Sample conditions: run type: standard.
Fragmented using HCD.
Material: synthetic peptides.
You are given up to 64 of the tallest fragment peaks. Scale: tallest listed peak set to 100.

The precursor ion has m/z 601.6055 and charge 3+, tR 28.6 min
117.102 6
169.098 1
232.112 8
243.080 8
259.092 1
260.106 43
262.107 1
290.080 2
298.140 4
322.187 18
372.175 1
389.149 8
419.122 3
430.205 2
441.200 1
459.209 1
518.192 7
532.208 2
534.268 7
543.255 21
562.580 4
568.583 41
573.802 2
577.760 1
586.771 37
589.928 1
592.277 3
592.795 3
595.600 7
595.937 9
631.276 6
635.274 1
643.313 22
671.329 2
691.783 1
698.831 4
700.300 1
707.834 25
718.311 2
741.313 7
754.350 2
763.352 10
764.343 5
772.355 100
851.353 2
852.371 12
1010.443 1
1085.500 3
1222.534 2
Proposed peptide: VC(cam)EELSPESTHPDFR, 0.99
Modifications: carbamidomethylation on C2
Molecular formula: C76H115N21O28S
Monoisotopic mass: 1801.7941 Da
Error: +0.3 ppm
Intensity explained: 90%
Bond coverage: 10 of 14
Order not fixed by the main ion series: P7-E8, S9-T10, P12-D13, F14-R15
Assignments: y13^2+ at 772.355 | b2 at 260.106 | y14^3+ at 568.583 | y10^2+ at 586.771 | y12^2+ at 707.834 | y11^2+ at 643.313 | y9^2+ at 543.255 | y2 at 322.187 | y14^2+ at 852.371 | y13-H2O^2+ at 763.352 | precursor-H2O^3+ isotope at 595.937 | b3 at 389.149 | a2 at 232.112 | b4 at 518.192 | b13^2+ at 741.313 | y4 at 534.268 | precursor-H2O^3+ at 595.600 | b5 at 631.276 | y12-H2O^2+ at 698.831 | y9 at 1085.500 | internal C(cam)EE at 419.122 | internal C(cam)E at 290.080 | internal C(cam)EEL at 532.208 | b6 at 718.311 | y5 at 671.329 | y7^2+ at 430.205 | b11^2+ at 635.274 | b6-H2O at 700.300 | internal EE at 259.092 | internal EEL at 372.175 | internal EELS at 459.209 | y10-H2O^2+ at 577.760